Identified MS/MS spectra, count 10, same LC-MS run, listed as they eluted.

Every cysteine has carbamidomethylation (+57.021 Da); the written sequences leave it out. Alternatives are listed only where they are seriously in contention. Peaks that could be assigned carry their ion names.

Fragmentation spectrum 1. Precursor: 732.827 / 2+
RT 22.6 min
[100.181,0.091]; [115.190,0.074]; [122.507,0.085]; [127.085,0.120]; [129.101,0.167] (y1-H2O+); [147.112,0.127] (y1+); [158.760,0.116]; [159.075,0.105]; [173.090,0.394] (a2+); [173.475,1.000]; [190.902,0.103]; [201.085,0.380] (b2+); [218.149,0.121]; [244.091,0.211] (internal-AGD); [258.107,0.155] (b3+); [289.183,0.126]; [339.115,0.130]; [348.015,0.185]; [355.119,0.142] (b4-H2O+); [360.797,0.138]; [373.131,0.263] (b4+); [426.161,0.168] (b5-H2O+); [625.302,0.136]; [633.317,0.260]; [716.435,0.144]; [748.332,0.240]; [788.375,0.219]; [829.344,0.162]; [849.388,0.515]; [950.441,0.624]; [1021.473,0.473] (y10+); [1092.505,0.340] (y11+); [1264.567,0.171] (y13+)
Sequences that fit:
* EAGDASAAGDTDEKK [fairly high]
Mods: none
Bonds covered: 5 of 14

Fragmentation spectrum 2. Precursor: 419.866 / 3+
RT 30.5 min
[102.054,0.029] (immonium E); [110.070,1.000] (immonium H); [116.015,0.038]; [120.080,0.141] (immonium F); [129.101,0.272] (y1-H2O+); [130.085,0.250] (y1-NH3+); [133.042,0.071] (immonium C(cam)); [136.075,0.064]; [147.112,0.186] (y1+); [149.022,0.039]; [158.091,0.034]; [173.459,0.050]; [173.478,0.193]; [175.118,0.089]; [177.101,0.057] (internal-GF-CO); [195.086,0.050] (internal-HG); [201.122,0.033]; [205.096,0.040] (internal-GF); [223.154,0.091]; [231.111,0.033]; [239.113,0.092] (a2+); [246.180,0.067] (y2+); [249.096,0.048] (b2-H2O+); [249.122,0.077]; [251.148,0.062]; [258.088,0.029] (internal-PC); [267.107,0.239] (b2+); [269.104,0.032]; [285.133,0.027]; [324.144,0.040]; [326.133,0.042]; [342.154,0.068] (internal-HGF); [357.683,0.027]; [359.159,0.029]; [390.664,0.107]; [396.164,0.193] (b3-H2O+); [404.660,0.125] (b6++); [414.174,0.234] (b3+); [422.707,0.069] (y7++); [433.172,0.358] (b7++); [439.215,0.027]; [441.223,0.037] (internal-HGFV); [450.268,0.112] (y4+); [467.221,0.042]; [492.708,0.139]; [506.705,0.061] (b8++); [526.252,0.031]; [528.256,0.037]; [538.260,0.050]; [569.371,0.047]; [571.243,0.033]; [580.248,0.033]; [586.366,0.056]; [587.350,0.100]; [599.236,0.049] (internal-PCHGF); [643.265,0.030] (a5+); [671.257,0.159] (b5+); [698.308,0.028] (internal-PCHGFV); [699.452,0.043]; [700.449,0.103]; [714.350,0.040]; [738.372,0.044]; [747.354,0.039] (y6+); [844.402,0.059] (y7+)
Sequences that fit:
* HEFPCHGFVK [high]
Mods: only the fixed ones
Bonds covered: 8 of 9

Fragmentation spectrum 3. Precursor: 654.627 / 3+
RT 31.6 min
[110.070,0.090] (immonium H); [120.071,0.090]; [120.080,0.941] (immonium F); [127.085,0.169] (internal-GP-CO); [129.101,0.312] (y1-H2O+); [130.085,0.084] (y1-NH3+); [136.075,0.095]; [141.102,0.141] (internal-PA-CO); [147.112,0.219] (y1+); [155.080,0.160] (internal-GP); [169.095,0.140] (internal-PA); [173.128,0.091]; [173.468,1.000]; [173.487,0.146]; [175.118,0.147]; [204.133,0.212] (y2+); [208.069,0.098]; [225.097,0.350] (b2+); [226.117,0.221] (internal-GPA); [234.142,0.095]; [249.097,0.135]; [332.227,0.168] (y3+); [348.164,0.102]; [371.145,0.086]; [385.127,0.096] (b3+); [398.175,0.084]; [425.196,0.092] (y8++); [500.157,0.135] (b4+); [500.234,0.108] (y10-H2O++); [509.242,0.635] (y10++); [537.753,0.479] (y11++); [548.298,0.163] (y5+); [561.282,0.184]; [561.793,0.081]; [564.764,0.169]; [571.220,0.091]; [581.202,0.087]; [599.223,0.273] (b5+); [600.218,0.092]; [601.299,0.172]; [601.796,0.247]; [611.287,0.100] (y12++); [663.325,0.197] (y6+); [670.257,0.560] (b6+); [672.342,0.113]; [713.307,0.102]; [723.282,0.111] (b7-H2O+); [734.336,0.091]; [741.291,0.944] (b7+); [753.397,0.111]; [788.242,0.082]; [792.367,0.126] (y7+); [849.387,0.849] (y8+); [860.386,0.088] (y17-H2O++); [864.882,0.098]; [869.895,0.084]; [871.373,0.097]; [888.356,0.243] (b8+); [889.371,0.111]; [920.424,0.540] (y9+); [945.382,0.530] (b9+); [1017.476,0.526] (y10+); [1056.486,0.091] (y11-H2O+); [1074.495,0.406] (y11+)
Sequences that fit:
* SHCDVAAFGPAGEDSEKGK [high]
Mods: only the fixed ones
Bonds covered: 16 of 18

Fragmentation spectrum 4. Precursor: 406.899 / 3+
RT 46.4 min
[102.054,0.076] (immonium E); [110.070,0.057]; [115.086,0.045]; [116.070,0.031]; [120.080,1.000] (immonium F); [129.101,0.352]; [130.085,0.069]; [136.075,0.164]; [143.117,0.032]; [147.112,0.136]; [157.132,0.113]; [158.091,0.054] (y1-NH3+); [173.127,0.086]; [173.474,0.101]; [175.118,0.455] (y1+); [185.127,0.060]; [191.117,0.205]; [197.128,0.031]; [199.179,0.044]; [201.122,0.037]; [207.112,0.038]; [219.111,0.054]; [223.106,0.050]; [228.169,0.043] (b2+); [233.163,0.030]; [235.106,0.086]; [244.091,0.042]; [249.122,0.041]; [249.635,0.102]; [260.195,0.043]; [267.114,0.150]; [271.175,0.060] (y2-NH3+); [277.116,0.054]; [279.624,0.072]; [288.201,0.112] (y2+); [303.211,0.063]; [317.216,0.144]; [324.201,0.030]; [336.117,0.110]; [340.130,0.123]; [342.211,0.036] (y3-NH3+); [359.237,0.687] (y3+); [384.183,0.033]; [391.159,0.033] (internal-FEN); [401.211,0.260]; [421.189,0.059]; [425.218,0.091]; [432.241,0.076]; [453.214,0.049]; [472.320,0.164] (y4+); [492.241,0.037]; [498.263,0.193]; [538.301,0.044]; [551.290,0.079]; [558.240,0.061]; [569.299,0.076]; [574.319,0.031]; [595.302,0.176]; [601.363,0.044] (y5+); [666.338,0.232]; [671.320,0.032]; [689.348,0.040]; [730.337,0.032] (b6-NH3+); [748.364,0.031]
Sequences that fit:
* VKFENEIAIR [high]
Mods: none
Bonds covered: 6 of 9

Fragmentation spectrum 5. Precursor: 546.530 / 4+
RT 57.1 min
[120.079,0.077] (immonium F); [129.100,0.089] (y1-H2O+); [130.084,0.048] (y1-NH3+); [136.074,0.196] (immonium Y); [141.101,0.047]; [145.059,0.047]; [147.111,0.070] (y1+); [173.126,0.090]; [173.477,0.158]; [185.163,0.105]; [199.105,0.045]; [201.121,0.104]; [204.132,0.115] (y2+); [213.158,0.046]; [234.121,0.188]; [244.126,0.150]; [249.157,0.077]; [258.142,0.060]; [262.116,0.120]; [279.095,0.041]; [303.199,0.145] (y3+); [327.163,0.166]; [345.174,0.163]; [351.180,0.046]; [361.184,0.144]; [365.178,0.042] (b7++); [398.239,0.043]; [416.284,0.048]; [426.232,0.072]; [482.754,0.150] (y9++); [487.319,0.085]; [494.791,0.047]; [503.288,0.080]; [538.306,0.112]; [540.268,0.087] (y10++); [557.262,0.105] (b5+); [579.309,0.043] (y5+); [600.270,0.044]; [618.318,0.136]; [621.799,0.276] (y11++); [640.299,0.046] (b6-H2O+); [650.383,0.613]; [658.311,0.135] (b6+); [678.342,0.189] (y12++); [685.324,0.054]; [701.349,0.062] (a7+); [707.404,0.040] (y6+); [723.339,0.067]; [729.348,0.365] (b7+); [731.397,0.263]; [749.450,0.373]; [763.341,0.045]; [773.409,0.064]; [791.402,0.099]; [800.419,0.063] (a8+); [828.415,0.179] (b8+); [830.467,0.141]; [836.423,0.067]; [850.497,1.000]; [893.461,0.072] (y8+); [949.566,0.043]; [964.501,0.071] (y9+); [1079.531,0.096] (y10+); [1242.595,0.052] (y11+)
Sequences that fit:
* TSRPDTAVIYDAGEKFEVGK [high]
Mods: none
Bonds covered: 13 of 19
Another precursor seems to contribute: SGVTVYALGVK/2 at m/z 547.32, with b2+ 145.059, b3+ 244.126, b4+ 345.174, y4+ 416.284, y5+ 487.319, y6+ 650.383, y7+ 749.450, y8+ 850.497, y9+ 949.566

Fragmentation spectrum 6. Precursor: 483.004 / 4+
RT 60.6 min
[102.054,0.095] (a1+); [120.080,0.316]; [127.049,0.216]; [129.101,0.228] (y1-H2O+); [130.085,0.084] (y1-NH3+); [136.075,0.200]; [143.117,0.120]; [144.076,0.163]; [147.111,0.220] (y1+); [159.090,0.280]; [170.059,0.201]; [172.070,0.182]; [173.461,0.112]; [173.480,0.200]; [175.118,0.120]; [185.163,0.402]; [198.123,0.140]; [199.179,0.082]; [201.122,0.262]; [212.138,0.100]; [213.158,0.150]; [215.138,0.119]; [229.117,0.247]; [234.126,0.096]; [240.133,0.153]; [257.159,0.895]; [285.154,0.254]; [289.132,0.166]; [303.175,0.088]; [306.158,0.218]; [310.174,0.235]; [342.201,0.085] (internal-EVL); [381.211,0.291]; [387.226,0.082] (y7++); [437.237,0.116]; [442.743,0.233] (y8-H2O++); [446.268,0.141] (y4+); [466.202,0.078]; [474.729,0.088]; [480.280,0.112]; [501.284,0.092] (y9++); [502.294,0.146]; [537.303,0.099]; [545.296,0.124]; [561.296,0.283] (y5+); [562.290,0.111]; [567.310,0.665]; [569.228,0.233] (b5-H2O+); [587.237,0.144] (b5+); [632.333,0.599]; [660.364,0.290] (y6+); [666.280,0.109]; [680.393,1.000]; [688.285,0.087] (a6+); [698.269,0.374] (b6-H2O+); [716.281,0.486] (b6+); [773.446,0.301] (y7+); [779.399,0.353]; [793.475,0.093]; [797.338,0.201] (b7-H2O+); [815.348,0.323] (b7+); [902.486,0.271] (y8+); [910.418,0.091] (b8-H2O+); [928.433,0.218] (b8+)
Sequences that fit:
* EERGDEVLVELVDNGKK [high]
Mods: none
Bonds covered: 10 of 16

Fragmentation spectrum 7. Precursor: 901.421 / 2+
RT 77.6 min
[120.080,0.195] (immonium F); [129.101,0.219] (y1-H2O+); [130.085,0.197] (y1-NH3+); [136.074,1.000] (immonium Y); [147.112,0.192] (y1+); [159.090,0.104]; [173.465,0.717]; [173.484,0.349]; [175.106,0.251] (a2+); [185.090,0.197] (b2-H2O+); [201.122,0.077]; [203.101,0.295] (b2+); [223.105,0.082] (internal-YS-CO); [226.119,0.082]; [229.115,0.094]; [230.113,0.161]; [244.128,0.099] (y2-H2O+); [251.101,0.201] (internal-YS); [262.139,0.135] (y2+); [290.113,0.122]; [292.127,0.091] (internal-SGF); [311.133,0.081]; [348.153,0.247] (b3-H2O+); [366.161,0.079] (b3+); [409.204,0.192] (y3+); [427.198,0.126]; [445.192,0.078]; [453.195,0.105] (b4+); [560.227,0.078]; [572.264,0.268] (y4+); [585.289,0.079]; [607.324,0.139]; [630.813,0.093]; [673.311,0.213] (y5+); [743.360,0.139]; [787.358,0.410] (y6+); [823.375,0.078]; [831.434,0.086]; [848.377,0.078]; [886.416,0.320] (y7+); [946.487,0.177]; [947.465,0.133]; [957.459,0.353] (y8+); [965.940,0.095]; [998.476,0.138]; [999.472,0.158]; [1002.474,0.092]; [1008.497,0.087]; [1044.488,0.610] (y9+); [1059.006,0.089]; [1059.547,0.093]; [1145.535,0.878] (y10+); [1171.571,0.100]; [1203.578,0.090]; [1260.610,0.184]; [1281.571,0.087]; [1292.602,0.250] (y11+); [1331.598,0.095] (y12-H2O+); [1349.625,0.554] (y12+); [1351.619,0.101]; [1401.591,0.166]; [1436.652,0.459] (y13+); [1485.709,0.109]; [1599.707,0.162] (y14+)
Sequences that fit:
* TTYSGFTSAVNTYFDK [high]
Mods: none
Bonds covered: 14 of 15

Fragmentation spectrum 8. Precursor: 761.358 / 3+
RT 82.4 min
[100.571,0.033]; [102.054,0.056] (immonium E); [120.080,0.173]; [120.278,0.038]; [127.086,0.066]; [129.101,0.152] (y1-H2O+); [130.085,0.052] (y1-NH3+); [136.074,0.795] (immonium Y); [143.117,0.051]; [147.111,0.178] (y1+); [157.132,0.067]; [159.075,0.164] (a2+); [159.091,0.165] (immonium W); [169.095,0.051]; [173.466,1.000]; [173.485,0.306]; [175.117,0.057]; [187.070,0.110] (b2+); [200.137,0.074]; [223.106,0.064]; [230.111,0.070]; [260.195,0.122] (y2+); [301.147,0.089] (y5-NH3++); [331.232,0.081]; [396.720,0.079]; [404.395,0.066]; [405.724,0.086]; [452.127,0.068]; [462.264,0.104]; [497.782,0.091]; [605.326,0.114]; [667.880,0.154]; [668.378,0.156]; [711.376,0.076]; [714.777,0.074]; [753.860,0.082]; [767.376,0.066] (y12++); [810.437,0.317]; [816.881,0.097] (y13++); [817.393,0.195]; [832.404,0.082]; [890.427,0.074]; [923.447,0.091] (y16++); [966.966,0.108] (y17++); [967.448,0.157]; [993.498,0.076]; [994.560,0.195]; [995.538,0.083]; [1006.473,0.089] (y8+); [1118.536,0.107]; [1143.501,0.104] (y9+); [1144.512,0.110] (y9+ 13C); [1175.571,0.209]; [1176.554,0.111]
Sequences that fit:
* DAYSGGVVNLYHMQEDGWIK [fairly high]
Mods: none
Bonds covered: 9 of 19
Another precursor seems to contribute: RAEGVPTVIAIGSDVDEEILAK/3 at m/z 761.41, with y3+ 331.232, b7+ 711.376, b8+ 810.437, b10+ 994.560, y11+ 1175.571

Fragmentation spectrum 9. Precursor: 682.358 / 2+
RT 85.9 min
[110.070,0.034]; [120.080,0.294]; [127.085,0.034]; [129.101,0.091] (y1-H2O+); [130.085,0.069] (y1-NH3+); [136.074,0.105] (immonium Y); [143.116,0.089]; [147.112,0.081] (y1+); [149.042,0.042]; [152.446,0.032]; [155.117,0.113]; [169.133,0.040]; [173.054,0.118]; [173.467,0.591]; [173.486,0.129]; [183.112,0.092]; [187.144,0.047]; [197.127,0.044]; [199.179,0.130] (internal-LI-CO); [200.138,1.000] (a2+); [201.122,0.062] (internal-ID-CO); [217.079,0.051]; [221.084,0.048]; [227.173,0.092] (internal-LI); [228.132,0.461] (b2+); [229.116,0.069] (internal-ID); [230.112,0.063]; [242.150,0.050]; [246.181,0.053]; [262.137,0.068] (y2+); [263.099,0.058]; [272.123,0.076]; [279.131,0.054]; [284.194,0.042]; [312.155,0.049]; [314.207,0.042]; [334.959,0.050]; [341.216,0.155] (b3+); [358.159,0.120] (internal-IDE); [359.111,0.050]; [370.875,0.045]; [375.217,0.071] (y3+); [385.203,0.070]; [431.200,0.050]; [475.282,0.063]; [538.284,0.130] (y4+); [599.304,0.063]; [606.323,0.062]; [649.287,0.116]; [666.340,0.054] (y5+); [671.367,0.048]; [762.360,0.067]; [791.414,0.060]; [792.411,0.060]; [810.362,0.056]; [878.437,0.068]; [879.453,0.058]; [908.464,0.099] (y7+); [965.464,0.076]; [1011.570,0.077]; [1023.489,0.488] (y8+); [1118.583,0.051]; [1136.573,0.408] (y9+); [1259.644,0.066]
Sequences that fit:
* NLIDEIQYLDK [high]
Mods: none
Bonds covered: 8 of 10

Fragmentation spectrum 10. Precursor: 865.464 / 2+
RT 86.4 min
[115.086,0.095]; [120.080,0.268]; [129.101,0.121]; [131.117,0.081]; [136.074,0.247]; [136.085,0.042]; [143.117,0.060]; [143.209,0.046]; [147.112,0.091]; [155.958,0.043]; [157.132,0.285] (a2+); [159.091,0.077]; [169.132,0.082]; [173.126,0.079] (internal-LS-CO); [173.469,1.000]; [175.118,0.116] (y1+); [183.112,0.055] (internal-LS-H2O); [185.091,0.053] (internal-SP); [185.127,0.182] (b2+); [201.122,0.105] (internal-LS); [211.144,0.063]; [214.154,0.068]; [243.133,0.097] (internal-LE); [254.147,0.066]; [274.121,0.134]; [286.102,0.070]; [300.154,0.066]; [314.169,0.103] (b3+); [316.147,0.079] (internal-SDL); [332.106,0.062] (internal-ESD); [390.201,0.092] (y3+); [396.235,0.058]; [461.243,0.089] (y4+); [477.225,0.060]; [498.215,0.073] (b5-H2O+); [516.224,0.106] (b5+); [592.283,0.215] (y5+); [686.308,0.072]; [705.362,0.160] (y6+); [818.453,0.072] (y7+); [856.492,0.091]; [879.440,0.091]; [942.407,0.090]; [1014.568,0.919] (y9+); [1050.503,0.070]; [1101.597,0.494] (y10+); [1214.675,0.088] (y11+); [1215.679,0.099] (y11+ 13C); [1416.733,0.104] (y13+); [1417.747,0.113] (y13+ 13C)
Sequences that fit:
* ALESDLSPVLIMATNR [high]
Mods: none
Bonds covered: 11 of 15

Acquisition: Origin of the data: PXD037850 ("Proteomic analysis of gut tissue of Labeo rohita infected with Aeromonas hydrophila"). The sample material stems from Labeo rohita. SDS lysis, FASP trypsin digestion, C18 tip cleanup; 1 ug peptides on Easy-nLC 1200 with Orbitrap Fusion, 120 min gradient, DDA, label-free quantification. Experimental condition: material: intestine tissue; treatment: vehicle (PBS injection); time: 48 hours post infection. The protein sample was treated with trypsin for digestion. Instrument and fragmentation method: Orbitrap Fusion, HCD.